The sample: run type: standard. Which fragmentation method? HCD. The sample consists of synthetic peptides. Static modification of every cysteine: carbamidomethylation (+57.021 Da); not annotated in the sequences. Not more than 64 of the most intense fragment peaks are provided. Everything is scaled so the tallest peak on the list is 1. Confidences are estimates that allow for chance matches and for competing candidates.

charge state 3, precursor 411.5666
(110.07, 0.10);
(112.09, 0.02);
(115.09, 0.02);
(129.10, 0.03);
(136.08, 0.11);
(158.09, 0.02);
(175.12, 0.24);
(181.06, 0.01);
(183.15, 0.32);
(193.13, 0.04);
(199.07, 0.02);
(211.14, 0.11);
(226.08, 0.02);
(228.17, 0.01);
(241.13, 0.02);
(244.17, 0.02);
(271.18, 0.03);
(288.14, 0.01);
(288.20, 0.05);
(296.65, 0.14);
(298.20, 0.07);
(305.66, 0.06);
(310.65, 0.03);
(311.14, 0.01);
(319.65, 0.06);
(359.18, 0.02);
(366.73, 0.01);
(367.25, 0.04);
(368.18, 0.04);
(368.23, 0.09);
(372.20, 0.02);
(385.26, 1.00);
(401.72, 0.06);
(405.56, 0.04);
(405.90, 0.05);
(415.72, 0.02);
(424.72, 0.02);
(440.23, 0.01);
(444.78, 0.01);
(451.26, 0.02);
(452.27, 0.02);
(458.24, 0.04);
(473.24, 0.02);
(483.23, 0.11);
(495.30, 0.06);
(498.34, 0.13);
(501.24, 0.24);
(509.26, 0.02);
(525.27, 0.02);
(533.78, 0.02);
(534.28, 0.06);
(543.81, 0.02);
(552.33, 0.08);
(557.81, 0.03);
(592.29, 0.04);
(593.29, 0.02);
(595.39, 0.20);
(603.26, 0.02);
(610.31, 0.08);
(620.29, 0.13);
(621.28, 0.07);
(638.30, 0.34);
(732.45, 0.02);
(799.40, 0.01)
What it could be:
  ENTRHPLPLR (confidence 0.99)
Modifications: none
Chemical formula: C53H89N19O15
Cleavages seen: 9 of 9
Observed mass: 1231.678 Da
Annotation:
175.12 → y1
288.20 → y2
385.26 → y3
193.13 → y3²⁺
498.34 → y4
595.39 → y5
298.20 → y5²⁺
732.45 → y6
366.73 → y6²⁺
444.78 → y7²⁺
495.30 → y8²⁺
552.33 → y9²⁺
501.24 → b4
638.30 → b5
319.65 → b5²⁺
368.18 → b6²⁺
424.72 → b7²⁺
158.09 → y1-NH3
271.18 → y2-NH3
367.25 → y3-H2O
368.23 → y3-NH3
543.81 → y9-NH3²⁺
226.08 → b2-H2O
483.23 → b4-H2O
620.29 → b5-H2O
310.65 → b5-H2O²⁺
359.18 → b6-H2O²⁺
415.72 → b7-H2O²⁺
610.31 → a5
405.56 → precursor-H2O³⁺
183.15 → internal-PL-CO
211.14 → internal-PL
372.20 → internal-NTR
509.26 → internal-NTRH
110.07 → H immonium
112.09 → R-NH3 immonium
405.90 → precursor-H2O³⁺ 13C